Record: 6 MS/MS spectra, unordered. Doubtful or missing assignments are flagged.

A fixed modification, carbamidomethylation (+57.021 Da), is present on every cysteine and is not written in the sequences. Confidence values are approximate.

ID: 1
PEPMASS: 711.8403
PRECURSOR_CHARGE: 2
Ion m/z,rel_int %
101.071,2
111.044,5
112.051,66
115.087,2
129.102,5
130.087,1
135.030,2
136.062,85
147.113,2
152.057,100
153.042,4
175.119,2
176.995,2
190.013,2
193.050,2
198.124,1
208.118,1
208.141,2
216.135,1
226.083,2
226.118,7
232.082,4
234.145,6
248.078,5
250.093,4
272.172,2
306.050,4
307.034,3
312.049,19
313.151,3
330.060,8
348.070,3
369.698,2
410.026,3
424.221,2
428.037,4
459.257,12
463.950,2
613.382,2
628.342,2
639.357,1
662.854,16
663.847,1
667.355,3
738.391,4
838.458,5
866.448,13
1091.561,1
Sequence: S(ph)RAPSSVAQPQSK - 75%; else SRAPSS(ph)VAQPQSK - 5%; else SRAPS(ph)SVAQPQSK - 5%
The fragments leave the site open.
Peak annotations for the leading candidate: 101.071 imm. Q; 129.102 y1-H2O+; 130.087 y1-NH3+; 147.113 y1+; 216.135 y2-H2O+; 234.145 y2+; 369.698 b8-H3PO4++; 459.257 y4+; 628.342 y12++; 662.854 p-H3PO4++; 667.355 b7-H3PO4+; 738.391 b8-H3PO4+; 866.448 b9-H3PO4+; 1091.561 b11-H3PO4+

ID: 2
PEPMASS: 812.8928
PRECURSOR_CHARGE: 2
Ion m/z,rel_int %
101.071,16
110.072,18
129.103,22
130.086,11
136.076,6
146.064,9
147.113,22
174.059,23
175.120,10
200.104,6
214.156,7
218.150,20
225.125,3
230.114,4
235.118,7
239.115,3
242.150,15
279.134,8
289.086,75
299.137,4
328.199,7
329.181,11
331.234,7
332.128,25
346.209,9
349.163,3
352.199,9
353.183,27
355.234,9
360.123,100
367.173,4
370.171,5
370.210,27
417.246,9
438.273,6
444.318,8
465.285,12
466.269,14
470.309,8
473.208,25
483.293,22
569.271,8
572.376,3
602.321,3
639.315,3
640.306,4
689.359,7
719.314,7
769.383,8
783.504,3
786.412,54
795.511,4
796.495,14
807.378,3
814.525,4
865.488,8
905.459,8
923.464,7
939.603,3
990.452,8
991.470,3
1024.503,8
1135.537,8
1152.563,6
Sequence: (ac)-MDAIQTHPSNAAQAK - 99%
PTMs: acetylation on the N-terminus
Matched intensity: 68%
Residues whose order the peaks leave open: Q5-T6, N10-A11
Peak annotations: 101.071 imm. Q; 110.072 imm. H; 129.103 y1-H2O+; 130.086 y1-NH3+; 146.064 a1+; 147.113 y1+; 174.059 b1+; 200.104 AQ internal; 214.156 IQ-CO internal; 218.150 y2+; 230.114 QT internal; 235.118 HP internal; 239.115 TH internal; 242.150 IQ internal; 289.086 b2+; 299.137 PSN internal; 328.199 y3-H2O+; 329.181 y3-NH3+; 332.128 a3+; 346.209 y3+; 349.163 QTH-H2O internal; 360.123 b3+; 367.173 QTH internal; 370.171 PSNA internal; 417.246 y4+; 473.208 b4+; 569.271 PSNAAQ internal; 602.321 y6+; 689.359 y7+; 769.383 y8-NH3+; 786.412 y8+; 905.459 y9-H2O+; 923.464 y9+

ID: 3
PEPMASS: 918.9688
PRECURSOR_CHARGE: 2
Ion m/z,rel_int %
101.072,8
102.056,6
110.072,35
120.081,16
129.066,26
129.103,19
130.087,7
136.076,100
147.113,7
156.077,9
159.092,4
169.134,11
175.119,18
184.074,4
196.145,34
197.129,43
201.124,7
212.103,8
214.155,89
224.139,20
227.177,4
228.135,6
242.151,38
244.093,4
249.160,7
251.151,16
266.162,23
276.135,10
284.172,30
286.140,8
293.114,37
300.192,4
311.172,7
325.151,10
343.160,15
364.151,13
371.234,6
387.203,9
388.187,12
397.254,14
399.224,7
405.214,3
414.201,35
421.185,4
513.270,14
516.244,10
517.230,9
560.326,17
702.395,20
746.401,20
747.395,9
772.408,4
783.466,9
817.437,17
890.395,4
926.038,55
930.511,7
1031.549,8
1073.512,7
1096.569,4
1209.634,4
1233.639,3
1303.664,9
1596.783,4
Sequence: QIYEASNTLAWYLHK - 99%
PTMs: none
Matched intensity: 59%
Residues whose order the peaks leave open: Q1-I2, A5-N7
Peak annotations: 101.072 a1+; 102.056 imm. E; 110.072 imm. H; 129.103 y1-H2O+; 130.087 y1-NH3+; 136.076 imm. Y; 147.113 y1+; 159.092 imm. W; 214.155 a2+; 224.139 b2-H2O+; 242.151 b2+; 251.151 LH internal; 266.162 y2-H2O+; 284.172 y2+; 293.114 YE internal; 364.151 YEA internal; 387.203 b3-H2O+; 388.187 b3-NH3+; 397.254 y3+; 405.214 b3+; 421.185 AWY internal; 516.244 b4-H2O+; 517.230 b4-NH3+; 560.326 y4+; 746.401 y5+; 817.437 y6+; 890.395 b8-NH3+; 930.511 y7+; 1031.549 y8+; 1073.512 b10-H2O+; 1303.664 y11+

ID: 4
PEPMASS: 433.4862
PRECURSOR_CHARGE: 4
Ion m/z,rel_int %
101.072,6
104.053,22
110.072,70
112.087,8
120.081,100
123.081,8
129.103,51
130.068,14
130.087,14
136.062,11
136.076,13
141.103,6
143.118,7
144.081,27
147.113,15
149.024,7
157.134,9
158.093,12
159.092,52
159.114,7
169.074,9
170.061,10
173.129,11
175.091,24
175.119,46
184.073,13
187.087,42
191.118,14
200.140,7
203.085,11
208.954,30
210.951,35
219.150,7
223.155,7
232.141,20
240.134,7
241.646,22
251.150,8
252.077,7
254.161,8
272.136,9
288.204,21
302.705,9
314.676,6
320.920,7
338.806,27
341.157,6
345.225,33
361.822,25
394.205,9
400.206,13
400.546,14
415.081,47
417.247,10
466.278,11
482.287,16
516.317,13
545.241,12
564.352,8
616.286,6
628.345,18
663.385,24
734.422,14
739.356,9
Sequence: LNIS(ph)PIEKKPGLADR - 60%; else anything else - 40%
Peak annotations: 112.087 imm. R-NH3; 158.093 y1-NH3+; 175.119 y1+; 200.140 a2+; 272.136 y2-H2O+; 314.676 y6++; 628.345 y6+

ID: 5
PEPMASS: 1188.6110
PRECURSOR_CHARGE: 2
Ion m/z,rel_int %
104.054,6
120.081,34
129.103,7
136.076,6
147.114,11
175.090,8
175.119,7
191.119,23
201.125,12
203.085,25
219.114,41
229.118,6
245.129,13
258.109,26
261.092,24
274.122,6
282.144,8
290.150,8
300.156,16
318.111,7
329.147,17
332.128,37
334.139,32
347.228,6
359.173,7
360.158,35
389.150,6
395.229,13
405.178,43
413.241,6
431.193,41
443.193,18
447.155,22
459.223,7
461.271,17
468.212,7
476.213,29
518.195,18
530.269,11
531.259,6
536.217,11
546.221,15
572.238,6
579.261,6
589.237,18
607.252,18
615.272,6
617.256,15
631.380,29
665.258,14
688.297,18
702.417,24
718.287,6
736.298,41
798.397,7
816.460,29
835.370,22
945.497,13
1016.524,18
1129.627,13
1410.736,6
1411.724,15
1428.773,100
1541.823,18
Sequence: AFADAMEVIPTTLAENAGLNSIK - 99%
PTMs: none
Matched intensity: 76%
Residues whose order the peaks leave open: A1-F2, P10-T12, G18-L19, S21-I22
Peak annotations: 104.054 imm. M; 120.081 imm. F; 129.103 y1-H2O+; 147.114 y1+; 175.090 AM-CO internal; 191.119 a2+; 201.125 SI internal; 203.085 AM internal; 219.114 b2+; 229.118 EV internal; 258.109 ADA internal; 261.092 ME internal; 282.144 PTT-H2O internal; 290.150 b3+; 300.156 PTT internal; 318.111 DAM internal; 332.128 AME internal; 334.139 FAD internal; 347.228 y3+; 360.158 MEV internal; 389.150 ADAM internal; 405.178 b4+; 413.241 IPTT internal; 447.155 DAME internal; 461.271 y4+; 476.213 b5+; 579.261 a6+; 589.237 b6-H2O+; 607.252 b6+; 631.380 y6+; 702.417 y7+; 718.287 b7-H2O+; 736.298 b7+; 816.460 y8+; 835.370 b8+; 945.497 y9+; 1016.524 y10+; 1129.627 y11+; 1410.736 y14-H2O+; 1411.724 y14-NH3+; 1428.773 y14+; 1541.823 y15+

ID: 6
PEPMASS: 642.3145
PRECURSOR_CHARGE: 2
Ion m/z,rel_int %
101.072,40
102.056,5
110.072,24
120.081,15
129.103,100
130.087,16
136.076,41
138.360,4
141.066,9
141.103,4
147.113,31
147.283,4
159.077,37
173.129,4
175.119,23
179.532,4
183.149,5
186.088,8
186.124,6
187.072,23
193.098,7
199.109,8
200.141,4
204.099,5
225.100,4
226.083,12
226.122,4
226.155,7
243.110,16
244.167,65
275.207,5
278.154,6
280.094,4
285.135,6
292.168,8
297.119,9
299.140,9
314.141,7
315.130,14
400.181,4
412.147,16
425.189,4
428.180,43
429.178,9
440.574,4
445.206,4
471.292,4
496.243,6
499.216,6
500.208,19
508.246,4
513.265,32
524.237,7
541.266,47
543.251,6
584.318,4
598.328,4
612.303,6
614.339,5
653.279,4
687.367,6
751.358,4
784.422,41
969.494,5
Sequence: DAQNAPTDNIPK - 99%
PTMs: none
Matched intensity: 59%
Residues whose order the peaks leave open: D1-A2, T7-D8, N9-I10
Peak annotations: 101.072 imm. Q; 129.103 y1-H2O+; 130.087 y1-NH3+; 147.113 y1+; 159.077 a2+; 187.072 b2+; 226.155 y2-H2O+; 244.167 y2+; 297.119 b3-H2O+; 315.130 b3+; 412.147 b4-NH3+; 428.180 PTDN internal; 429.178 b4+; 471.292 y4+; 500.208 b5+; 541.266 PTDNI internal; 687.367 y6+; 784.422 y7+; 969.494 y9+

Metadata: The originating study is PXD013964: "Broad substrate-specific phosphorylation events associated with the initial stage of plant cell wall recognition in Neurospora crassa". The sample was sourced from Neurospora crassa. The digestion used trypsin. The spectra were recorded on Q Exactive.